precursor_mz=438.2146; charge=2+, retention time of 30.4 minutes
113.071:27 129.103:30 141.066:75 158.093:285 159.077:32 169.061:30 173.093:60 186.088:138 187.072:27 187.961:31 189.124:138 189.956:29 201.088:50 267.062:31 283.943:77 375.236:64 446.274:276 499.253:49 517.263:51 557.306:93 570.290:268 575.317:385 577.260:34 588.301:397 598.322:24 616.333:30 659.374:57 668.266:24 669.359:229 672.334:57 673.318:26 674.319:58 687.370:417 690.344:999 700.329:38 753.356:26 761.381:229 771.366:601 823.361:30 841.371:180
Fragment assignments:
ion	m/z
y3	375.24
y4	446.27
y5	575.32
y6	690.34
y7	761.38
b2	186.09
y5-18	557.31
y6-18	672.33
y6-17	673.32
b2-17	169.06
a2	158.09
int. AD-28	159.08
int. EA-28	173.09
int. AD	187.07
int. EA	201.09
Peptide: NADEAVTR
Probability: 70%
Runners-up: NADEARSL (prob. 20%)
The fragments do not clearly separate these candidates.

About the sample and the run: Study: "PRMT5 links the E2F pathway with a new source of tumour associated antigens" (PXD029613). Species: Homo sapiens. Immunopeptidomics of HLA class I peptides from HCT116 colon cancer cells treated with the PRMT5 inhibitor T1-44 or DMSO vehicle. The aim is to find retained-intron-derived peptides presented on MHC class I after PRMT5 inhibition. Sample details: strain: HCT116; material: colon cancer cells. Protease treatment was omitted before the peptides were measured. The experiment used Orbitrap Fusion Lumos as its mass spectrometer.